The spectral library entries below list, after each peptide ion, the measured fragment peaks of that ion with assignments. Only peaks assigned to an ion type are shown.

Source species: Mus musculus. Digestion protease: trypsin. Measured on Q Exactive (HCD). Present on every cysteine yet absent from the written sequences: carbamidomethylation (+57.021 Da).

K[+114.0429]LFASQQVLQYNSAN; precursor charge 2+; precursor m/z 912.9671
133.060 : 100.00 y1; 136.075 : 68.46 Imm-Y; 202.082 : 33.86 int NS; 204.098 : 33.03 y2
242.150 : 30.25 int LQ; 273.119 : 62.99 y3-H2O; 278.112 : 29.32 int YN; 347.133 : 61.91 int YNS-H2O
356.229 : 21.14 b2; 365.143 : 23.54 int YNS; 406.174 : 16.76 int QYN; 574.340 : 25.10 b4
678.290 : 21.42 y6-H2O; 917.487 : 20.51 b7; 918.484 : 21.36 b7 M+1; 1016.565 : 33.52 b8
1129.638 : 73.49 b9; 1257.709 : 22.07 b10
Conf.: secure